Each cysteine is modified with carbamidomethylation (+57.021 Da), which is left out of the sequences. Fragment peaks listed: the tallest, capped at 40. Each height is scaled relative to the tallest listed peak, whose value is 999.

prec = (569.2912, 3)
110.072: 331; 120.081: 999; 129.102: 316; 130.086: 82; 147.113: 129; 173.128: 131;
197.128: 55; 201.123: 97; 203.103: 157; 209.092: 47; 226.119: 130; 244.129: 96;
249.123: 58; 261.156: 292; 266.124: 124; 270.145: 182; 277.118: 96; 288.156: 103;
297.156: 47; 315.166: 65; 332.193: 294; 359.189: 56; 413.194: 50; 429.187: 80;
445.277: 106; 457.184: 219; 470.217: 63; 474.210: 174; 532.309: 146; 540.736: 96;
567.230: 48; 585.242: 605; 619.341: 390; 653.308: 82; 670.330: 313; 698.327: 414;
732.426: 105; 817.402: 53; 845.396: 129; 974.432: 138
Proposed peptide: DGFHQIFELSSIANK
Probability correct: 0.99
Close rivals: -
PTMs: none
Molecular formula: C77H116N20O24
Mass error: +2.7 ppm
Intensity explained: 88%
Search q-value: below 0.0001
Order not fixed by the main ion series: D1-H4
Ions assigned:
m/z 120.081: Imm-F
m/z 585.242: b5
m/z 698.327: b6
m/z 619.341: y6
m/z 110.072: Imm-H
m/z 129.102: y1-H2O
m/z 670.330: a6
m/z 332.193: y3
m/z 261.156: y2
m/z 457.184: b4
m/z 270.145: internal LSS-H2O
m/z 532.309: y5
m/z 974.432: b8
m/z 173.128: internal LS-CO
m/z 147.113: y1
m/z 845.396: b7
m/z 266.124: internal HQ
m/z 445.277: y4
m/z 732.426: y7
m/z 288.156: internal LSS
m/z 201.123: internal LS
m/z 277.118: internal FE
m/z 244.129: y2-NH3
m/z 130.086: y1-NH3
m/z 429.187: a4
m/z 315.166: y3-NH3
m/z 470.217: internal GFHQ
m/z 249.123: internal FE-CO
m/z 817.402: a7
m/z 413.194: internal FHQ
m/z 567.230: b5-H2O

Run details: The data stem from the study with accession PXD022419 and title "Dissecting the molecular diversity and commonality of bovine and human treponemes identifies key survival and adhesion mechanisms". Sample conditions: material: cell pellet. Protein digestion was performed with trypsin. Analysis was carried out on Q Exactive.